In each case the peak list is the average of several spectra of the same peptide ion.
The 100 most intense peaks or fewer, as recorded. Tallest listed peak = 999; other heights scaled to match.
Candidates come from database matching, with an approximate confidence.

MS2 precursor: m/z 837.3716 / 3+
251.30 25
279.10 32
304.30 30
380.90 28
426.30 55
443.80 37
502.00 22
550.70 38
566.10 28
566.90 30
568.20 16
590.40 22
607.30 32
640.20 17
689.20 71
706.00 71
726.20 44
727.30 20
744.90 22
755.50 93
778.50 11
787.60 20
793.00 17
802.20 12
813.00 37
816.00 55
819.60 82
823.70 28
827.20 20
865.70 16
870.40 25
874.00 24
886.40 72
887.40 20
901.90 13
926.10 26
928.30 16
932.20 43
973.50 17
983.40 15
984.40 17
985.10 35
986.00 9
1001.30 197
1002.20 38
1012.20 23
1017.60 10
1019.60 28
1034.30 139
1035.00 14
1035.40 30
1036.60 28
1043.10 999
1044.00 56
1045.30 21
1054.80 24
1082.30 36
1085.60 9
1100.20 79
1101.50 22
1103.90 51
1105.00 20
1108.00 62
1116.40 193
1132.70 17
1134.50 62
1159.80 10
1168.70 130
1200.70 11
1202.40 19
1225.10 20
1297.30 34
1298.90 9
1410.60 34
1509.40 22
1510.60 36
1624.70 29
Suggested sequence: DYFPEVNGIVYLVDC[Carbamidomethyl]C[Carbamidomethyl]DFER
Assignment confidence: 99%
Modified residues: carbamidomethylation on C15 and carbamidomethylation on C16; Theoretical neutral mass: 2509.0930 Da; Bond coverage: 11 of 19; Protein: Small COPII coat GTPase sar1 (sar1, Q01475); Organism: Schizosaccharomyces pombe
Peaks accounted for:
1043.10	y(17)^2
1001.30	y(7)
1116.40	y(18)^2 or b(10)-18
1034.30	y(17)-18^2 or y(17)-17^2
1168.70	b(19)^2
755.50	b(13)^2
1100.20	y(8)
886.40	y(6)
706.00	b(12)^2
1134.50	b(10)
426.30	b(3)
1103.90	b(18)^2
726.20	y(5)
1002.20	y(7) 13C
550.70	y(8)^2
813.00	b(14)^2
443.80	y(6)^2
1082.30	y(8)-18
1410.60	b(12)
279.10	b(2)
607.30	y(9)^2
304.30	y(2)
1624.70	b(14)
566.10	y(4)
727.30	y(5) 13C
887.40	y(6) 13C

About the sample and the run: The biological source of the sample is Schizosaccharomyces pombe. Spectra were acquired by CID fragmentation. Fragment m/z values are accurate only to about 0.5.